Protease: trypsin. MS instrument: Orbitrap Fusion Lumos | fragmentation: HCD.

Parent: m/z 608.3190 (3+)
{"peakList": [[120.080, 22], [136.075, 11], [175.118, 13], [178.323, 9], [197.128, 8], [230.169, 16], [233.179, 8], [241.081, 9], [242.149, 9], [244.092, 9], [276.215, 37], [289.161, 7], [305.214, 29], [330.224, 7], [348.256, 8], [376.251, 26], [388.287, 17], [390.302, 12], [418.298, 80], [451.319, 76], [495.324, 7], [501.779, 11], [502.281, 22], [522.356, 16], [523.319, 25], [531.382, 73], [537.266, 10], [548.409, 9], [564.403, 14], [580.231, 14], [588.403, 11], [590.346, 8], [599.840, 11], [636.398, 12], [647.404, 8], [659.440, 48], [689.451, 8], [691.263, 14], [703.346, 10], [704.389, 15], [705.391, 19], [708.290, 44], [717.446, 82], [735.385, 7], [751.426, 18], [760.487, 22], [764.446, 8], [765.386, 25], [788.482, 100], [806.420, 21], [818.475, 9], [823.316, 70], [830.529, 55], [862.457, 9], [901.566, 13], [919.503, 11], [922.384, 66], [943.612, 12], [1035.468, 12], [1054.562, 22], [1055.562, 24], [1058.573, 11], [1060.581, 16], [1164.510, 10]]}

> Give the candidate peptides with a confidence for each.
  [TMTpro]-LLQEIVDQC[Carbamidomethyl]MNR: very high, 99%

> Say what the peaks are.
* 175.12 = y1
* 242.15 = internal LQ
* 244.09 = internal DQ
* 289.16 = y2
* 305.21 = intact tag
* 390.30 = a1
* 418.30 = b1
* 531.38 = b2
* 580.23 = y4
* 659.44 = b3
* 691.26 = y5-NH3
* 708.29 = y5
* 760.49 = a4
* 788.48 = b4
* 823.32 = y6
* 901.57 = b5
* 922.38 = y7
* 1035.47 = y8
* 1164.51 = y9